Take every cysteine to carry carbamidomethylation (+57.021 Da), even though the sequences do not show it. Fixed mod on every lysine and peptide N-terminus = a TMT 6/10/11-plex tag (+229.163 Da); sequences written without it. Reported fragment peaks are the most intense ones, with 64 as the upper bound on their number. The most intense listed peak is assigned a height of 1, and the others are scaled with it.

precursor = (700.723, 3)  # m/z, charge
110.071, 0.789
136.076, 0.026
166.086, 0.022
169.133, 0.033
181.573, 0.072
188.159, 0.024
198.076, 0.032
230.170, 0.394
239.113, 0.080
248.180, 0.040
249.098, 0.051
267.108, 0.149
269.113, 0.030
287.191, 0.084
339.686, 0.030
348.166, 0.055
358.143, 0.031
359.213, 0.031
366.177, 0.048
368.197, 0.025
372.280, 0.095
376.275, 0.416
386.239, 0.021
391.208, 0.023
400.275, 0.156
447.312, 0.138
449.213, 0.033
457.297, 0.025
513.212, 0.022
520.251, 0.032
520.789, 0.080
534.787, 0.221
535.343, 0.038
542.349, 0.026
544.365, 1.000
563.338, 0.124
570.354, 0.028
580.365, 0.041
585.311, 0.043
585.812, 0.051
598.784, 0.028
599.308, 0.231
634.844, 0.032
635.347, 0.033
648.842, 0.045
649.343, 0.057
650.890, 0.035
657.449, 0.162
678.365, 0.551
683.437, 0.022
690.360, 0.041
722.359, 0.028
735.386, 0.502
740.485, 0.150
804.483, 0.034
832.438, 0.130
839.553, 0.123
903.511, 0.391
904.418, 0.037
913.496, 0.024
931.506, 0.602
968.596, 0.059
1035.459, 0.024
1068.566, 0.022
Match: GLYDGPVHEVM[+15.9949]LPAK
Reliability: almost certain, 99%
Modified residues: oxidation on M11 | Monoisotopic mass: 2099.1491 Da | Source protein: Dihydropyrimidinase-related protein 4 (Dpysl4, O35098) | Taxon: Mus musculus | Neutral mass: 2099.147 Da
Peak annotations: y1 at 376.275, y2 at 447.312, y3 at 544.365, y4 at 657.449, y5 at 804.483, b1 at 287.191, b2 at 400.275, b3 at 563.338, b4 at 678.365, b5 at 735.386, b6 at 832.438, b7 at 931.506, b8 at 1068.566, b8^2 at 534.787, b9^2 at 599.308, b10^2 at 648.842, b11^2 at 722.359, y5-CH4SO at 740.485, y6-CH4SO at 839.553, y7-CH4SO at 968.596, b7-H2O at 913.496, a2 at 372.280, a3 at 535.343, a7 at 903.511, HE-CO internal at 239.113, HE-H2O internal at 249.098, HE internal at 267.108, VHE-H2O internal at 348.166, VHE internal at 366.177, GPVH internal at 391.208, HEVM[+15.9949] internal at 513.212, Imm-H at 110.071, Imm-Y at 136.076, intact tag at 230.170, b10^2 13C at 649.343

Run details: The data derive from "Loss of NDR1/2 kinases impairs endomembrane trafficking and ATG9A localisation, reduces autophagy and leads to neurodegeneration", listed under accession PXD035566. Source organism: Mus musculus. Sample conditions: strain: C57BL/6J background; material: hippocampus; time: postnatal day 20; extract: total proteome (phospho-enrichment flow-through), high-pH reversed-phase fraction; tmt mix: 5 control and 5 Ndr1/2 double knockout hippocampi; fraction: high-pH fraction 4. Digested with trypsin. Precursors were fragmented using HCD; instrument: Orbitrap Eclipse.